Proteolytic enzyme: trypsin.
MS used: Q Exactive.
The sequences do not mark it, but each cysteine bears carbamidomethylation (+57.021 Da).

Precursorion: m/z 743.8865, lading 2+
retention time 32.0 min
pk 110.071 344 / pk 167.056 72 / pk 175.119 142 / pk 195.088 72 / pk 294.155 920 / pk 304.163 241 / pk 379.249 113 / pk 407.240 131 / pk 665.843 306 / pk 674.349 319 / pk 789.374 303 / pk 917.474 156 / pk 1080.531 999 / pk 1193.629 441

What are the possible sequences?
VGHIYKDQLEER
Probability: 0.99

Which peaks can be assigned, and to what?
mz,ion
175.12,y1
304.16,y2
674.35,y5
789.37,y6
917.47,y7
1080.53,y8
1193.63,y9
665.84,y10 2+
294.16,b3
407.24,b4
379.25,a4
195.09,int GH
110.07,imm H

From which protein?
Cupin type-1 domain-containing protein (LOC101267490, A0A3Q7FJD7), residues 112 to 123.

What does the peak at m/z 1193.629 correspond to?
Peak at m/z 1193.629, assigned y9: the last 9 residues (IYKDQLEER), charge 1+.

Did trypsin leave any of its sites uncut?
Missed cleavage count: 1; located after K6.